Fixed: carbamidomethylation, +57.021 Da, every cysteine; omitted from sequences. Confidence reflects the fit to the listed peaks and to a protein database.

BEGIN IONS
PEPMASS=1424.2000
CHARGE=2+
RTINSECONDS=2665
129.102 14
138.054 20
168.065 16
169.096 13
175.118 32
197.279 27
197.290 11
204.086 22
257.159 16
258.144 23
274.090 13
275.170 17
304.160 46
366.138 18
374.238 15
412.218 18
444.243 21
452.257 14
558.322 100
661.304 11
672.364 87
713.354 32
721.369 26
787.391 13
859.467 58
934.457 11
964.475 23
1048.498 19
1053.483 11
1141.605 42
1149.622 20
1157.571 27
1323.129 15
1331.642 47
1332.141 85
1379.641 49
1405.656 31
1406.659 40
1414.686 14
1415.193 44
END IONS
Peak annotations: 275.17 (y2+), 374.24 (y3+), 558.32 (y5+), 672.36 (y6+), 787.39 (y7+), 934.46 (y8+), 1048.50 (y9+), 1331.64 (y25++), 1157.57 (b11+), 129.10 (y1-H2O+), 257.16 (y2-H2O+), 258.14 (y2-NH3+), 444.24 (y4-NH3+), 1323.13 (y25-NH3++), 1414.69 (prec-H2O++), 1415.19 (prec-NH3++), 412.22 (internal PSVQ), 1332.14 (y25++ 13C)
Suggested sequence: LAPASNMTSQRPVSSTGINFDNPSVQK via the M+1 peak [90%]
Modified residues: none; Chemical formula: C120H196N36O42S; Calculated monoisotopic mass: 2845.4029 Da; Bond coverage: 9 of 26; Protein's organism: Homo sapiens; Residues whose order the peaks leave open: L1-A2, P3-R11, P12-I18, P23-S24, Q26-K27

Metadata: Biological source: Homo sapiens. Sample conditions: strain: HEK293; material: cells; extract: total proteome; method: SILAC labelling; fraction: 10. Protease: trypsin. Fragmentation by HCD.